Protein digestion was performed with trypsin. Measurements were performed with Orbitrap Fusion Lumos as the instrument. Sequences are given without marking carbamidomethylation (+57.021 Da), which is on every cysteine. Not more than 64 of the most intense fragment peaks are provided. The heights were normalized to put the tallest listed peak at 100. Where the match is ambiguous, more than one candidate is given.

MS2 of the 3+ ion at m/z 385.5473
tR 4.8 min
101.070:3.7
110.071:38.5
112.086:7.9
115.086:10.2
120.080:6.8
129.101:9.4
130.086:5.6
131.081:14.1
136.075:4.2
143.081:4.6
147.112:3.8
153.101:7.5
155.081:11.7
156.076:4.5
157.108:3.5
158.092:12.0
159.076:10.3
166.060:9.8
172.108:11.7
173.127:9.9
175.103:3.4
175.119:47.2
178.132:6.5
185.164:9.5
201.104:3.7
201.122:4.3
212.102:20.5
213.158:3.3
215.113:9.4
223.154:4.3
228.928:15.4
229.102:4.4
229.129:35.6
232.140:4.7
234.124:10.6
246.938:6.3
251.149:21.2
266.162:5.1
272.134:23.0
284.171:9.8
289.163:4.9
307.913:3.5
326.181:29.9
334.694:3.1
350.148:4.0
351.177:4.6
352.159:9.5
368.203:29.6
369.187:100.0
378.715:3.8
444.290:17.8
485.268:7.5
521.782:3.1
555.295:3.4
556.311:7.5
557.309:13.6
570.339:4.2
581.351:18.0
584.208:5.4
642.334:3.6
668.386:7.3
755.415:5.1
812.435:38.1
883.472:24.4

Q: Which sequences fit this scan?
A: LSAAGSSHGLVR
Estimated confidence: secure

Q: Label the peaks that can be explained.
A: 110.071 = immonium H, 112.086 = immonium R-NH3, 157.108 = y1-H2O, 158.092 = y1-NH3, 173.127 = a2, 175.119 = y1, 201.122 = b2, 326.181 = y6-NH3^2+, 334.694 = y6^2+, 444.290 = y4, 581.351 = y5, 668.386 = y6, 755.415 = y7, 812.435 = y8, 883.472 = y9

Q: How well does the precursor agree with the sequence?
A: Calculation gives m/z 385.5474, hence an error of -0.3 ppm.

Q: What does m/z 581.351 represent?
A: The peak at m/z 581.351 is assigned to y5, which represents the last 5 residues (HGLVR), charge 1+.

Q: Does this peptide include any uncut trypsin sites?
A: Missed cleavages: none.

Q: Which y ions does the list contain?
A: y1, y4, y5, y6, y7, y8 and y9.